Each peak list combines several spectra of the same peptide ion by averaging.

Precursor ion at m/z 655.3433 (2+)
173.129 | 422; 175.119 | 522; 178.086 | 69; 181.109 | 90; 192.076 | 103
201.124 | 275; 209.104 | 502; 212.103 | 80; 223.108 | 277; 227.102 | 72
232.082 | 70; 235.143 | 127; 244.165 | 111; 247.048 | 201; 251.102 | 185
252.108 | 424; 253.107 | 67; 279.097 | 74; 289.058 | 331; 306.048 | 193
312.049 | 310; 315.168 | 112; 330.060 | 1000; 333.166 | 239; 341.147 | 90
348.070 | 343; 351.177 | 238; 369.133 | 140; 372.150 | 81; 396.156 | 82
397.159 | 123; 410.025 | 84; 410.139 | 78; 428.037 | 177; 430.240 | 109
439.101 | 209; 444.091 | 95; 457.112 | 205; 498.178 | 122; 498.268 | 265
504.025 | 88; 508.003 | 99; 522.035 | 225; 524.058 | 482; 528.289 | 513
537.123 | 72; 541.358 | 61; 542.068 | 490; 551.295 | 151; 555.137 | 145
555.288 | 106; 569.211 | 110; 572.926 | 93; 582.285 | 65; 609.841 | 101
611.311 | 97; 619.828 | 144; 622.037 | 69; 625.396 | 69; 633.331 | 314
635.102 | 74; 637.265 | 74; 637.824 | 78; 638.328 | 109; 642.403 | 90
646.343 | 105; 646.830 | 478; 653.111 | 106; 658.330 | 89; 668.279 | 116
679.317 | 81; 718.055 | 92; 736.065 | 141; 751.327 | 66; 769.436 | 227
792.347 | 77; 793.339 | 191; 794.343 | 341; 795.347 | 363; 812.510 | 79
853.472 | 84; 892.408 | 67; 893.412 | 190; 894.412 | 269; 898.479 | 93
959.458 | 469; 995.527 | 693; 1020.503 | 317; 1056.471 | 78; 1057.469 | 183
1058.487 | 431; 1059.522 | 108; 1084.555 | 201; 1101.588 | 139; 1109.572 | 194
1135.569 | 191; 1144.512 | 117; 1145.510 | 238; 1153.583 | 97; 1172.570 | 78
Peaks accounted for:
ion	m/z
y1	175.119
b2	209.104
precursor-NH3²⁺	646.830
y9-NH3	1084.555
b10	1135.569
y9²⁺	551.295
y10²⁺	619.828
b3	369.133
y9	1101.588
b4	498.178
b6	668.279
b5	569.211
precursor-H2O²⁺	646.343
y10-NH3²⁺	611.311
a2	181.109
y5	642.403
y7	812.510
b7-H2O	751.327
y4	541.358
Proposed peptides:
1) AHC[+57.0215]EAVTPIRR: 99%
Mods: carbamidomethylation on C3 | Share of listed intensity explained: 18% | Protein: Enoyl-[acyl-carrier-protein] reductase [NADH] FabI (fabI, P0AEK4) | Residues: 208-218 | Order taken from the database: P8-R10

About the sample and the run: The sample was sourced from Escherichia coli. Fragmentation | HCD.